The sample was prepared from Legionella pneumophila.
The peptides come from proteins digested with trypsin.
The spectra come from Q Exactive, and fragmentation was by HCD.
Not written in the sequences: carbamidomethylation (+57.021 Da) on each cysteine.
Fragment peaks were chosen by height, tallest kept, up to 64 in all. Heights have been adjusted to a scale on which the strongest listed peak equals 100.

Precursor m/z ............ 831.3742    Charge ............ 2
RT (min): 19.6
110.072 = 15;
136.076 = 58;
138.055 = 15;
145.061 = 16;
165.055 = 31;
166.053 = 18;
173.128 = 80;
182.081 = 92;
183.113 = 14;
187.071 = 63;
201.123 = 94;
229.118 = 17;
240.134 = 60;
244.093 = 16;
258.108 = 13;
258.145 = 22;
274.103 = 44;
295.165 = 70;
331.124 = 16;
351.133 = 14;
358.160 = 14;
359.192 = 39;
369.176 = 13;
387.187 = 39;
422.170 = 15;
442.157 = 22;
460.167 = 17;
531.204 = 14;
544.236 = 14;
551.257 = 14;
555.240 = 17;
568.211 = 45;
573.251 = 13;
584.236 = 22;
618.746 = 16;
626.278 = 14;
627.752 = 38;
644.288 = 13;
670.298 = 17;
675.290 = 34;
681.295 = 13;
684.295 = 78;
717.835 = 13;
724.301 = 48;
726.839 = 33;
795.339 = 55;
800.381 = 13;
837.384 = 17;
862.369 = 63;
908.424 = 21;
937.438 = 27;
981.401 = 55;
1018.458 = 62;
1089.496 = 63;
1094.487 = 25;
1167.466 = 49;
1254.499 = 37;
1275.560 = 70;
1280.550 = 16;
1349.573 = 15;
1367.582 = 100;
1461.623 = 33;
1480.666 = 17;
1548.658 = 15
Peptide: LSGEGEAGVHGGGSGDLY
Reliability: 0.99
Modified residues: none
Elemental formula: C69H104N20O28
Precursor mass error: +0.6 ppm
Bond coverage: 10 of 17
Protein match: Chaperone protein DnaJ (dnaJ, P50025)
Order taken from the database: G5-E6, G8-V9, G11-D16
Assigned peaks:
110.072 = 15 "imm. H";
136.076 = 58 "imm. Y";
138.055 = 15 "?";
145.061 = 16 "internal-SG";
165.055 = 31 "?";
166.053 = 18 "?";
173.128 = 80 "a2";
182.081 = 92 "y1";
183.113 = 14 "b2-18";
187.071 = 63 "internal-GE";
201.123 = 94 "b2";
229.118 = 17 "internal-DL";
240.134 = 60 "b3-18";
244.093 = 16 "internal-GEG";
258.108 = 13 "internal-GEA";
258.145 = 22 "b3";
274.103 = 44 "internal-SGE";
295.165 = 70 "y2";
331.124 = 16 "internal-SGEG";
351.133 = 14 "?";
358.160 = 14 "?";
359.192 = 39 "a4";
369.176 = 13 "b4-18";
387.187 = 39 "b4";
422.170 = 15 "?";
442.157 = 22 "?";
460.167 = 17 "?";
531.204 = 14 "?";
544.236 = 14 "?";
551.257 = 14 "?";
555.240 = 17 "b6-18";
568.211 = 45 "?";
573.251 = 13 "b6";
584.236 = 22 "?";
618.746 = 16 "?";
626.278 = 14 "b7-18";
627.752 = 38 "?";
644.288 = 13 "b7";
670.298 = 17 "?";
675.290 = 34 "b16-18(2+)";
681.295 = 13 "?";
684.295 = 78 "b16(2+)";
717.835 = 13 "?";
724.301 = 48 "?";
726.839 = 33 "?";
795.339 = 55 "?";
800.381 = 13 "b9";
837.384 = 17 "?";
862.369 = 63 "y9";
908.424 = 21 "?";
937.438 = 27 "b10";
981.401 = 55 "?";
1018.458 = 62 "y11";
1089.496 = 63 "y12";
1094.487 = 25 "?";
1167.466 = 49 "?";
1254.499 = 37 "?";
1275.560 = 70 "y14";
1280.550 = 16 "?";
1349.573 = 15 "b16-18";
1367.582 = 100 "b16";
1461.623 = 33 "y16";
1480.666 = 17 "b17";
1548.658 = 15 "y17"